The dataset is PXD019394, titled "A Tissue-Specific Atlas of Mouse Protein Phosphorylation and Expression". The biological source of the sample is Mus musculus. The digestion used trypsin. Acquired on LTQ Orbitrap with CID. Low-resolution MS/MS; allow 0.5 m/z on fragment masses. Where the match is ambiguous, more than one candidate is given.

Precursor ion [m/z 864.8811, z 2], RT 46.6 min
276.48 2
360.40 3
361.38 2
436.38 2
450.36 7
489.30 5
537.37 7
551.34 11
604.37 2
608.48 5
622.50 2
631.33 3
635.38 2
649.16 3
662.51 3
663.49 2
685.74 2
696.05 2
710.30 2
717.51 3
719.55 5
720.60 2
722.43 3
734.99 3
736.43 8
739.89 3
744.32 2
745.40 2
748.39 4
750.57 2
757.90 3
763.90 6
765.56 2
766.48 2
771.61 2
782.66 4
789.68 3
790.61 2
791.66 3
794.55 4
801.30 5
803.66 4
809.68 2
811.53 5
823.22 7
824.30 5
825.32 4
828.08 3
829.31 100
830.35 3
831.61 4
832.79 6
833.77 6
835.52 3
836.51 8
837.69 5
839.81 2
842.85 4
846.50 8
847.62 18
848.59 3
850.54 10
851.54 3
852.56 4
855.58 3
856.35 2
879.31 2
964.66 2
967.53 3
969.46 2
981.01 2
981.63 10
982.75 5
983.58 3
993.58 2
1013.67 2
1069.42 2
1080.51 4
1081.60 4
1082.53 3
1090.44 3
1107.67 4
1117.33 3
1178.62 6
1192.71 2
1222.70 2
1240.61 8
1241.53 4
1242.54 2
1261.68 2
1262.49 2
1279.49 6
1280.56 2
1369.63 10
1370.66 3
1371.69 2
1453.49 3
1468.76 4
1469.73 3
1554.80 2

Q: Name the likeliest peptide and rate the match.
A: M[Oxidation]IVEC[Carbamidomethyl]VMNNATC[Propionamide]TR - probable, 90%

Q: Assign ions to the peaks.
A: 551.34 (y4), 981.63 (y8), 1369.63 (y11), 850.54 (y7), 1240.61 (y10), 736.43 (y6), 450.36 (y3), 1178.62 (b10), 489.30 (b4), 982.75 (y8 M+1), 748.39 (b6), 1080.51 (y9), 1468.76 (y12), 1241.53 (y10 M+1), 1107.67 (b9), 360.40 (b3), 631.33 (b5-H2O), 1469.73 (y12 M+1), 1370.66 (y11 M+1), 1090.44 (b9-NH3), 993.58 (b8), 622.50 (y5), 1261.68 (b11-H2O), 1554.80 (b13), 1262.49 (b11-H2O M+1), 604.37 (y5-H2O)

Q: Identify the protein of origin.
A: Fatty acid-binding protein 5 (Fabp5, Q05816), residues 116 to 129.